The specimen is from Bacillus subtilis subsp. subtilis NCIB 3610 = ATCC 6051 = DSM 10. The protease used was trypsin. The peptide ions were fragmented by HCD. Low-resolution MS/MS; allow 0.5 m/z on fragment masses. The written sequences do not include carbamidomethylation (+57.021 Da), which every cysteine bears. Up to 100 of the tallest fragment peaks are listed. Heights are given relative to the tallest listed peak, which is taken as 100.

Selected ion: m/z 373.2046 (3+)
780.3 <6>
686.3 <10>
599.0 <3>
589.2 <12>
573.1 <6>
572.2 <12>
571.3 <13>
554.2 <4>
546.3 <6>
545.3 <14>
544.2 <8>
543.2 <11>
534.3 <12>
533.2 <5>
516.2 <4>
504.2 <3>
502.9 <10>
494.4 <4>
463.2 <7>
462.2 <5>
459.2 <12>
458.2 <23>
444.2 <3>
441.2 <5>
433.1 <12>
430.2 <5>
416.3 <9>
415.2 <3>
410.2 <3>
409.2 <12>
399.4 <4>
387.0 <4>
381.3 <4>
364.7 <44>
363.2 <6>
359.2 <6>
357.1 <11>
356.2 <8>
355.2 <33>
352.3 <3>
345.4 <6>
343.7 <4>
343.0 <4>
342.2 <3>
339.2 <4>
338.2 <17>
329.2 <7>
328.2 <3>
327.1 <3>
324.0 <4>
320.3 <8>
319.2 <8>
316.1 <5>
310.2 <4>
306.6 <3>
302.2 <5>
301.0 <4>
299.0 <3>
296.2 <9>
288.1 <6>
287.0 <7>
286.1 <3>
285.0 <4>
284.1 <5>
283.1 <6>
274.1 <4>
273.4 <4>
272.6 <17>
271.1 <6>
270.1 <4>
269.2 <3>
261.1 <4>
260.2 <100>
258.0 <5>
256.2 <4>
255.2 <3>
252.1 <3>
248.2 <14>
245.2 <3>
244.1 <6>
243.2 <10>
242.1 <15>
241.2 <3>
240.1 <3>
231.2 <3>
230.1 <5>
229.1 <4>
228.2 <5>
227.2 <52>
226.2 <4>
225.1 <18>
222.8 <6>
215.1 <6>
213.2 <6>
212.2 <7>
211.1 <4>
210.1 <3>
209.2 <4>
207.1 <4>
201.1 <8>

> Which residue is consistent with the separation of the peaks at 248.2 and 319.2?
Gap: 71.0 | Match: alanine (A) | Residue mass: 71.0

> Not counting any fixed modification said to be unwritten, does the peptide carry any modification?
None to report.

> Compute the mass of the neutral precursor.
Mass (neutral) 1116.592 Da, computed as (m/z − 1.00728) × 3.

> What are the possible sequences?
{"LSHAYINATK": 0.99}

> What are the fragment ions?
b2 = 201.1, y2 = 248.2, a3 = 310.2, y3 = 319.2, b3 = 338.2, y6^2 = 355.2, b4 = 409.2, b4 M+1 = 410.2, y4 = 433.1, y9^2 = 502.9, y7 = 780.3